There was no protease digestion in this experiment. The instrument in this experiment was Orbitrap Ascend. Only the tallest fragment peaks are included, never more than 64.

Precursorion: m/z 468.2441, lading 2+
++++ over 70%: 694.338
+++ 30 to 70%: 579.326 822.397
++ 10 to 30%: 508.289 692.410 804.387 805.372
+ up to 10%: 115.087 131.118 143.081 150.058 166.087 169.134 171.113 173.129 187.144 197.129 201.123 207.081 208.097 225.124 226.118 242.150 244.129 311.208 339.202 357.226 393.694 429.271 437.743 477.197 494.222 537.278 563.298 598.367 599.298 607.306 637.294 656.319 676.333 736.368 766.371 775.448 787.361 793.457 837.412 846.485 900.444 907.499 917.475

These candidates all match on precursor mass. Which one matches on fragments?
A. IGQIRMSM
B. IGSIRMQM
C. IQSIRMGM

C fits best.

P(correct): 0.99
Assignments:
150.06  y1
173.13  int. SI-CO
201.12  int. SI
207.08  y2
225.12  b2-NH3
242.15  b2
357.23  int. SIR
477.20  y4-NH3
494.22  y4
598.37  b5
607.31  y5
676.33  y6-H2O
694.34  y6
804.39  y7-H2O
805.37  y7-NH3
822.40  y7
Looks chimeric with: AATLAGRLY, 2+, precursor 468.27. Ions: b2 143.08, b3 244.13, y4 508.29, y5 579.33, y6 692.41, y7 793.46